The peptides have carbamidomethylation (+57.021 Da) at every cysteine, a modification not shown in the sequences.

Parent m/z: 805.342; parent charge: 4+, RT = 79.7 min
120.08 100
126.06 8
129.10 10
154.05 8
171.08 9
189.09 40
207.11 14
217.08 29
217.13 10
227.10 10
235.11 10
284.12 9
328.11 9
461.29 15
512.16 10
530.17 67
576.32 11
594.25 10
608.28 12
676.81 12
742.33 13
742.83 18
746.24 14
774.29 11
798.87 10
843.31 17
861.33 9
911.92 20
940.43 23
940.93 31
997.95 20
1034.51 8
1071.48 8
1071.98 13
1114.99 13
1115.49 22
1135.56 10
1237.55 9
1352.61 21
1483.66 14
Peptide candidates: {"SEPDDSDPFSFDGPEIMGCTGCQIDWKK": "99%"}
Modifications: only the fixed ones; Calculated mass: 3217.3315 Da; Explained intensity: 89%; Organism: Homo sapiens; Residues the ladder does not order: S1-E2, P3-D7, P14-E15, G18-C19, G21-I24, W26-K28
Marked peaks:
imm. F	120.08
y1-H2O	129.10
a2	189.09
int. FS-CO	207.11
b2	217.08
int. EP	227.10
int. FS	235.11
int. GPE	284.12
int. PDD	328.11
y3	461.29
int. PDDSD	530.17
y4	576.32
int. PFSFD	594.25
y15+++	608.28
y11++	676.81
y12++	742.33
y12++ M+1	742.83
b7	746.24
y13++	798.87
b8	843.31
y15++	911.92
y16++	940.43
y16++ M+1	940.93
y17++	997.95
y8	1034.51
y18++	1071.48
y18++ M+1	1071.98
y19++	1114.99
y19++ M+1	1115.49
y9	1135.56
y11	1352.61
y12	1483.66

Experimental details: Species: Homo sapiens. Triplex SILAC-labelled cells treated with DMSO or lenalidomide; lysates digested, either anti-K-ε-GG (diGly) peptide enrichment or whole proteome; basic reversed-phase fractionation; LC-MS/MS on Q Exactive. Experimental condition: extract: whole proteome; method: triplex SILAC (light/medium/heavy), basic reversed-phase fractionation, Q Exactive; silac mix: light lenalidomide 1 uM, medium lenalidomide 10 uM, heavy DMSO; fraction: 04. The protease here was trypsin. How were the ions fragmented? By HCD.